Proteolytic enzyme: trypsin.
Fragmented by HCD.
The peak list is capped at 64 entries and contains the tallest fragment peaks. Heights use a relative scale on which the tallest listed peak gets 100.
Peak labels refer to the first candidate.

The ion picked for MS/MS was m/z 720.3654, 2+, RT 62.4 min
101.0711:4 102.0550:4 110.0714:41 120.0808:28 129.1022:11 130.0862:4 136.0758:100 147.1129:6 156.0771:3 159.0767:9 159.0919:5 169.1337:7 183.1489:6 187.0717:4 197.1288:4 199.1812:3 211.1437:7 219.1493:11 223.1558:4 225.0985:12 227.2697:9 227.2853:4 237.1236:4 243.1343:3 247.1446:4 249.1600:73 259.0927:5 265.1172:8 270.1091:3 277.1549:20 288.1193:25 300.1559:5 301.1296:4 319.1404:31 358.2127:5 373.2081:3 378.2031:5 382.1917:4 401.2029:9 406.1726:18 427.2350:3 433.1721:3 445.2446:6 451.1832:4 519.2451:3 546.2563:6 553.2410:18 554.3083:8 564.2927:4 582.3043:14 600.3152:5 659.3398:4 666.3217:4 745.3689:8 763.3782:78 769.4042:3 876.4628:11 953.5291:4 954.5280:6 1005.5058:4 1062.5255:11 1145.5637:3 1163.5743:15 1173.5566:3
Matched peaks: {"y2 +HY": 319.14, "y3 +S": 406.17, "y4 +F": 553.24, "y5 +L": 666.32, "y6 +P": 763.38, "y6(2+)": 382.19, "y7 +I": 876.46, "y8 +E": 1005.51, "y9 +G": 1062.53, "y10 +T": 1163.57, "b2 +LY": 277.15, "b3 +T": 378.20, "y2-H2O": 301.13, "y6-H2O": 745.37, "y10-H2O": 1145.56, "b5-H2O": 546.26, "b6-H2O": 659.34, "a2": 249.16, "int TG": 159.08, "int IP-CO": 183.15, "int GE": 187.07, "int IP": 211.14, "int SH": 225.10, "int YT-CO": 237.12, "int EI": 243.13, "int YT": 265.12, "int TGE-H2O": 270.11, "int TGE": 288.12, "int GEI": 300.16, "int PLF": 358.21, "int TGEI": 401.20, "int PLFS": 445.24, "int YTGE": 451.18, "int PLFSH": 582.30, "Imm-E": 102.06, "Imm-H": 110.07, "Imm-F": 120.08, "Imm-Y": 136.08}
Sequence: LYTGEIPLFSHY, firm, 99%
Formula: C70H98N14O19 | Calculated monoisotopic mass: 1438.7133 Da | Bonds covered: 9 of 11 | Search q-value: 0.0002 | Precursor neutral mass: 1438.716 Da | Order not shown by the fragments: L1-Y2, H11-Y12